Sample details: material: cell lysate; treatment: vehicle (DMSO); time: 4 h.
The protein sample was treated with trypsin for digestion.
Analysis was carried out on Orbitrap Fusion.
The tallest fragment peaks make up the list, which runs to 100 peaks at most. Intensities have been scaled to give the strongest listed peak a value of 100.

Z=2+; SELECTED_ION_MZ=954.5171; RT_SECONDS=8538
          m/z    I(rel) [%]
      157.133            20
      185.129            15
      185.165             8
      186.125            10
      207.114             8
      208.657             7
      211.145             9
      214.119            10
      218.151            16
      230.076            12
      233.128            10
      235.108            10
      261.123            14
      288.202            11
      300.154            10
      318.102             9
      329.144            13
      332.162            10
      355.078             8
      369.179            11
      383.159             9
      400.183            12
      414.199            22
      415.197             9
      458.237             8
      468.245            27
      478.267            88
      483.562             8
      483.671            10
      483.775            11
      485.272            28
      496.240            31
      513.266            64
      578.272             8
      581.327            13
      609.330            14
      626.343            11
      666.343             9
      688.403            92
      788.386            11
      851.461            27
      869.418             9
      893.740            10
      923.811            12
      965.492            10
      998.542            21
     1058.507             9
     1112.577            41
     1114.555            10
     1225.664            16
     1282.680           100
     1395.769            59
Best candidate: ALDNVIGLNFYPLPYAK
How sure: 0.99
Formula: C92H138N20O24; Monoisotopic mass: 1907.0193 Da; Mass error: +0.2 ppm; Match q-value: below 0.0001; Protein match: Ribonucleoside-diphosphate reductase (CLOSTASPAR_00153, C0CT56); Position in protein: 518-534; Order not shown by the fragments: A1-L2, P12-L13, P14-Y15, A16-K17
Marked peaks:
mz,ion
218.151,y2
478.267,y4
688.403,y6
851.461,y7
998.542,y8
1112.577,y9
1225.664,y10
1282.680,y11
1395.769,y12
185.129,b2
300.154,b3
414.199,b4
513.266,b5
496.240,b5-NH3
609.330,b6-NH3
666.343,b7-NH3
157.133,a2
485.272,a5
186.125,internal-NV-CO
207.114,internal-YA-CO
211.145,internal-PL
214.119,internal-NV
230.076,internal-DN
233.128,internal-YP-CO
235.108,internal-YA
261.123,internal-YP
329.144,internal-DNV
332.162,internal-PYA